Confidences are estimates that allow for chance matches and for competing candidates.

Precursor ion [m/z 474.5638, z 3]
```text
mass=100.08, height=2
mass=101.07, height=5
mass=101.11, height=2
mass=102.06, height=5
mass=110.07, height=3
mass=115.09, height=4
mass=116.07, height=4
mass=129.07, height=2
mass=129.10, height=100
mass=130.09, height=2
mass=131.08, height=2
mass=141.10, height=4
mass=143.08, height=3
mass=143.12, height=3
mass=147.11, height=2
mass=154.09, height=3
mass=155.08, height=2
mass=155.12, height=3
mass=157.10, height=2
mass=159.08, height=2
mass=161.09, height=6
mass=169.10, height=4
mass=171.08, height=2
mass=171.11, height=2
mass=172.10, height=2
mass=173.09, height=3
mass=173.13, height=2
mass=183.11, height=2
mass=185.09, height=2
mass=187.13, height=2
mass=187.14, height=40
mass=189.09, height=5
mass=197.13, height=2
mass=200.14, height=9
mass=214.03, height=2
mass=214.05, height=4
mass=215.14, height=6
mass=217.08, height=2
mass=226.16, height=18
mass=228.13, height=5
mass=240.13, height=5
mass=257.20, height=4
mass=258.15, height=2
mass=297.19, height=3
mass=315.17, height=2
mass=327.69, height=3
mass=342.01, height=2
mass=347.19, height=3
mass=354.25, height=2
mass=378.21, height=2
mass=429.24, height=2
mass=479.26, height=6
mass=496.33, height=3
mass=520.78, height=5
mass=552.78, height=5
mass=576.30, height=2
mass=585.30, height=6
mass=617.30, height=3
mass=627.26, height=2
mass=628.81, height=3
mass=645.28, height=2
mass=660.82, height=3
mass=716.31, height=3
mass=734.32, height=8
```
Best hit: TSEM[+15.9949]TTTPERPR, probability 0.90
Modifications: oxidation on M4
Monoisotopic mass: 1420.6616 Da
Share of listed intensity explained: 15%
Cleavages seen: 6 of 11
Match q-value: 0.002
Protein's organism: Homo sapiens
Order taken from the database: P8-R12
Peak identities: 102.06 -> E immonium; 161.09 -> a2; 171.08 -> b2-H2O; 189.09 -> b2; 327.69 -> y5^2; 378.21 -> y6^2; 479.26 -> y8^2; 520.78 -> y9-CH4SO^2; 552.78 -> y9^2; 585.30 -> y10-CH4SO^2; 617.30 -> y10^2; 628.81 -> y11-CH4SO^2; 660.82 -> y11^2

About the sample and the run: The sample was sourced from Homo sapiens. The study examines how knocking out single genes of the HLA class I antigen processing and presentation machinery (B2M, TAP1, TAP2, TAPBP, IRF2, PDIA3, ERAP1, GANAB, SPPL3, CANX, CALR) in isogenic HAP1 cells changes the presented immunopeptidome compared with wild type cells. Three biological replicates per clone were immunoprecipitated for HLA-I peptides and measured by DDA and DIA, alongside shotgun proteomics. Conditions of this sample: strain: HAP1; material: cultured cells; extract: HLA class I immunopeptides (W6/32 immunoprecipitation). A protease was not used on the sample before the peptides were measured. Which instrument and fragmentation? Q Exactive HF and HCD.